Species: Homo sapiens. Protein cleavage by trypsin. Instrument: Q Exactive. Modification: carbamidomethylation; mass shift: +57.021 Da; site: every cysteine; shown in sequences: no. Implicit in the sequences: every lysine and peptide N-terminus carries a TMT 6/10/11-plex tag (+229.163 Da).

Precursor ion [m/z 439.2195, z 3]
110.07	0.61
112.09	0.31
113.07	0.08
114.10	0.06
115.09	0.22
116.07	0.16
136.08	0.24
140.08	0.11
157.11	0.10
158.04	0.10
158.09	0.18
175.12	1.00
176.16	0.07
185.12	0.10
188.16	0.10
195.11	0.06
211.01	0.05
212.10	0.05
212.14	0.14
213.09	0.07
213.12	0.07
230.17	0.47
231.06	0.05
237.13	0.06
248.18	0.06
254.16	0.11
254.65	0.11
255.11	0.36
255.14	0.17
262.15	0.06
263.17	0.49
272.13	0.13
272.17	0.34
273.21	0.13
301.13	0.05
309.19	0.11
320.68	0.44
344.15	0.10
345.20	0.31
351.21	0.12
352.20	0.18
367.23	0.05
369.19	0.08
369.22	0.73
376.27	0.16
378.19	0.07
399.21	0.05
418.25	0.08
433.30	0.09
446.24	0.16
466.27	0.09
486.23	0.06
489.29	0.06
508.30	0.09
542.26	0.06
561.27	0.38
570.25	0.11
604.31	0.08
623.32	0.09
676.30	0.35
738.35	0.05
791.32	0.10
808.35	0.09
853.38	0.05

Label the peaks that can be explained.
175.12 (y1), 272.17 (y2), 369.22 (y3), 185.12 (y3^2), 263.17 (y4^2), 320.68 (y5^2), 378.19 (y6^2), 486.23 (y8^2), 345.20 (b1), 446.24 (b2), 561.27 (b3), 676.30 (b4), 791.32 (b5), 157.11 (y1-18), 158.09 (y1-17), 254.16 (y2-18), 255.14 (y2-17), 351.21 (y3-18), 352.20 (y3-17), 508.30 (y4-17), 254.65 (y4-17^2), 623.32 (y5-17), 738.35 (y6-17), 369.19 (y6-18^2), 853.38 (y7-17), 418.25 (a2), 195.11 (int. PP), 231.06 (int. DD), 272.13 (int. DR), 112.09 (immonium R-17), 230.17 (tag ion)

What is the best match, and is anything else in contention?
  N(+0.98)TDDDRPPR (high)

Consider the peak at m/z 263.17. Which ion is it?
For m/z 263.17, the assignment is y4^2: the last 4 residues (RPPR), charge 2+.